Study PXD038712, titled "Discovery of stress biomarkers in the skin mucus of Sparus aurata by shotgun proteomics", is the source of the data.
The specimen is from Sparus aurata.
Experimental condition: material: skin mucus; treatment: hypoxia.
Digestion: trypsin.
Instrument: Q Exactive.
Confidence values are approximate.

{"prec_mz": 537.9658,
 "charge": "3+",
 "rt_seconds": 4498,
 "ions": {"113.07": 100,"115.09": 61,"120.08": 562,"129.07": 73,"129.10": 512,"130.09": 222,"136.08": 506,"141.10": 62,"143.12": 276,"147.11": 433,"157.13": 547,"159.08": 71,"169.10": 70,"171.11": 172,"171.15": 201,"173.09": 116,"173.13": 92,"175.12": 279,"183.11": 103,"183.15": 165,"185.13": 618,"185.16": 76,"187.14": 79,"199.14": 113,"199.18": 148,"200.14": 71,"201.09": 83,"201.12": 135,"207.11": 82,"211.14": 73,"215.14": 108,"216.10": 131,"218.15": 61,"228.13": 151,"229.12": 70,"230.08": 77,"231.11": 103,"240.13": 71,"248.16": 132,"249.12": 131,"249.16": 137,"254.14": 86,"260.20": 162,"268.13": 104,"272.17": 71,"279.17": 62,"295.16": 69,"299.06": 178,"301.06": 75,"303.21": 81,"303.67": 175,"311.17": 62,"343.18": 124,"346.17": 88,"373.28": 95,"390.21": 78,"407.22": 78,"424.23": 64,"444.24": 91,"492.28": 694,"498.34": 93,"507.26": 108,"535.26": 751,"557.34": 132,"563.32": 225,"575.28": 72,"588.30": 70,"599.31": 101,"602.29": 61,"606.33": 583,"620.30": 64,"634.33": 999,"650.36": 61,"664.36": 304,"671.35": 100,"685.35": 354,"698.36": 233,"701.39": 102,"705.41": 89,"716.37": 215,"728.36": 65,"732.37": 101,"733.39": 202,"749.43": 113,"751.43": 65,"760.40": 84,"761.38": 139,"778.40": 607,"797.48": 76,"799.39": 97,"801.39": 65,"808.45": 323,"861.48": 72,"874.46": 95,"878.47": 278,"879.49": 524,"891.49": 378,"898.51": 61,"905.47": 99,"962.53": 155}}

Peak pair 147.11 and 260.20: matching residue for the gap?
The gap is 113.09, which matches leucine or isoleucine (L/I), residue mass 113.08.

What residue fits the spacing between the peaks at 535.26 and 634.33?
Measured gap 99.07 versus residue mass 99.07: a match to valine (V).

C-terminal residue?
Lysine (K).

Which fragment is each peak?
y1 at 147.11; y2 at 260.20; y3 at 373.28; y3²⁺ at 187.14; y6 at 751.43; y7 at 808.45; y8 at 879.49; b4 at 535.26; b4²⁺ at 268.13; b5 at 634.33; b6 at 733.39; y1-H2O at 129.10; y1-NH3 at 130.09; y8-H2O at 861.48; b6-NH3 at 716.37; a4 at 507.26; a5 at 606.33; internal VAG at 228.13; imm. Y at 136.08

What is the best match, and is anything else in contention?
YRSQVVAGTNYLLK
How sure: almost certain, 99%
Next best: nothing close

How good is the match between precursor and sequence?
theoretical_mz=537.9666; error=-1.5 ppm.

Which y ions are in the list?
y1, y2, y3, y6, y7 and y8.